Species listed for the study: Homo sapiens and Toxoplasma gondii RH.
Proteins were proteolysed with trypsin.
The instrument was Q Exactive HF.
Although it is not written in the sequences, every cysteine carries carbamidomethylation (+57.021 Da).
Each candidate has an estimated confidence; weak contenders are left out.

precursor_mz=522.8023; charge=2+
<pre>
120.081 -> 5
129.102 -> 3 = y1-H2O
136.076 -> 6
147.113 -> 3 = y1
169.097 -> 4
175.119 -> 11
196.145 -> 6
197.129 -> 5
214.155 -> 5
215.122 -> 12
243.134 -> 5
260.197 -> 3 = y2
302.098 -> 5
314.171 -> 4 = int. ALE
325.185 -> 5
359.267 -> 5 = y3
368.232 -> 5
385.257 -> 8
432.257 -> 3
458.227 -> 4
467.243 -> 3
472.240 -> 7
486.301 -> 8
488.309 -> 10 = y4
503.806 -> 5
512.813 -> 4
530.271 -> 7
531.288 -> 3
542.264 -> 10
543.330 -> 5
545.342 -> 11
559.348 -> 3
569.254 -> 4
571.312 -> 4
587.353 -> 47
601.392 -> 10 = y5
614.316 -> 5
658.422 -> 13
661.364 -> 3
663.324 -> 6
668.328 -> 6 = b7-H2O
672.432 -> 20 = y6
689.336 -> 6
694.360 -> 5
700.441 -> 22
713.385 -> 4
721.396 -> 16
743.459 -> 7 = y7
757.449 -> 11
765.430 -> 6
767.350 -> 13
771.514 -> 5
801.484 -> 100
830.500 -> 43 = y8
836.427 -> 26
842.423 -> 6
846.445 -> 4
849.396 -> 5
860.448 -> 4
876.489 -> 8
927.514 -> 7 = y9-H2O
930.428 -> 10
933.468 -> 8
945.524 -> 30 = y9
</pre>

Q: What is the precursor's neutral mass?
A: Take the m/z, subtract 1.00728, multiply what remains by 2, and you get 1043.590 Da.

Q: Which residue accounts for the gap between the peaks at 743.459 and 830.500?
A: The gap comes to 87.041. The residue that fits is serine (S), residue mass 87.032.

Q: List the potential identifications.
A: VDSAALEVLK 0.99

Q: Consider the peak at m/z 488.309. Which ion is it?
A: The peak at m/z 488.309 comes from y4, that is, the last 4 residues (EVLK), charge 1+.

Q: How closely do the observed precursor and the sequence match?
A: Referenced to the computed m/z of 522.8004, the error is +3.6 ppm.

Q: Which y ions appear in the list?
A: y1, y2, y3, y4, y5, y6, y7, y8 and y9.